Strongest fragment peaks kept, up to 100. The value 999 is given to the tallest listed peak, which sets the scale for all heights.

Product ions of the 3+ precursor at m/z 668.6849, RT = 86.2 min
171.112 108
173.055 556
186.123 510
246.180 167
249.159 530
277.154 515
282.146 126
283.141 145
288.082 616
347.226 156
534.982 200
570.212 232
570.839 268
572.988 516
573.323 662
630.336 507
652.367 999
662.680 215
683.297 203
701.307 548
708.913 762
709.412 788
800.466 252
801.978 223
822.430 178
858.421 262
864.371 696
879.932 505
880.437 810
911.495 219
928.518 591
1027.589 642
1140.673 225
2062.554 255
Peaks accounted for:
246.18 → y2 +VK
347.23 → y3 +T
573.32 → y5 +PE
800.47 → y7 +AR
928.52 → y8 +Q
1027.59 → y9 +V
1140.67 → y10 +I
570.84 → y10²⁺
652.37 → y11²⁺ +Y
708.91 → y12²⁺ +L
572.99 → y15³⁺ +DGK
630.34 → y17³⁺ +GD
173.06 → b2 +DG
288.08 → b3 +D
701.31 → b7
864.37 → b8 +Y
879.93 → b16²⁺
911.50 → y8-NH3
570.21 → b6-H2O
683.30 → b7-H2O
662.68 → prec-H2O³⁺
186.12 → int GK
249.16 → int LY-CO
277.15 → int LY
709.41 → y12²⁺ isotope
880.44 → b16²⁺ isotope
Ranking: {"DGDDGKLYIVQARPETVK": "confident, 99%"}
Mods: none
Calculated mass: 2003.0324 Da
Precursor mass error: +0.2 ppm
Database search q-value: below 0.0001
Source protein: Phosphoenolpyruvate synthase (ppsA, Q02KR1)
Residues: 319-336
Organism: Pseudomonas aeruginosa
Observed mass: 2003.033 Da
Order not shown by the fragments: D4-K6, A12-R13, P14-E15, V17-K18

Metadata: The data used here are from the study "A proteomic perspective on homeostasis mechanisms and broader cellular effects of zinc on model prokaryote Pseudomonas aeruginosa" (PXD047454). This sample is of Pseudomonas aeruginosa PAO1 origin. Conditions of this sample: material: cells; medium: M9 minimal medium; time: 16 h (mid-log phase). Digestion of the proteins employed trypsin. The instrument in this experiment was Q Exactive.